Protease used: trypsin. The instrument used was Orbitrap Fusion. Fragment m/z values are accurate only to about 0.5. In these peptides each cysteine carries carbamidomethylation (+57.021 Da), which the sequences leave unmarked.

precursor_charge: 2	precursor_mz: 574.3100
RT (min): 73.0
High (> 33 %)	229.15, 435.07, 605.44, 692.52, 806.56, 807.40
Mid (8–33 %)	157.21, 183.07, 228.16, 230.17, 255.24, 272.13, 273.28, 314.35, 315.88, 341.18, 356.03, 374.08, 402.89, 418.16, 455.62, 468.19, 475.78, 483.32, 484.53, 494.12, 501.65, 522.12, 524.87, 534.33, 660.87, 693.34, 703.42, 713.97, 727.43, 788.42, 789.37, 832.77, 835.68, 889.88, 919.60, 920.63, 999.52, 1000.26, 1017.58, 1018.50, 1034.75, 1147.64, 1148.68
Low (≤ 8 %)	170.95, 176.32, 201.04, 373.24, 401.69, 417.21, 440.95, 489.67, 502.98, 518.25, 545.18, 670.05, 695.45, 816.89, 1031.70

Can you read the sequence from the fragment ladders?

Precursor record: m/z 574.3100 | charge 2+ | neutral mass 1146.605 Da.

y ions: C-terminus first, starting mass water plus a proton (19.018):
y2 272.13: +253.11 = a gap that could be P + R
y3 435.07: +162.94 = Y
y4 534.33: +99.26 = V
y5 605.44: +71.11 = A
y6 692.52: +87.08 = S
y7 806.56: +114.04 = N
y8 919.60: +113.04 = L/I
y9 1034.75: +115.15 = D
The whole peptide (MH+) lies 112.86 above the last y ion, matching L/I

The steps fix LDLNSAVY(253.11 Da), where a mass stands for residues that they leave open. L = Leu or Ile.

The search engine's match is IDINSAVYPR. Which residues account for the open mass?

The gap of 253.11 is PR, calculated 253.154.
The peptide's calculated mass is 1146.603 Da.

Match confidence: confident, 99%
Peak assignments: 157.21 = y1-H2O | 201.04 = a2 | 229.15 = b2 | 255.24 = y2-NH3 | 272.13 = y2 | 314.35 = a3 | 417.21 = y3-H2O | 435.07 = y3 | 518.25 = y9²⁺ | 534.33 = y4 | 605.44 = y5 | 692.52 = y6 | 693.34 = y6 M+1 | 695.45 = b7-H2O | 788.42 = y7-H2O | 789.37 = y7-H2O M+1 | 806.56 = y7 | 807.40 = y7 M+1 | 919.60 = y8 | 1017.58 = y9-NH3 | 1034.75 = y9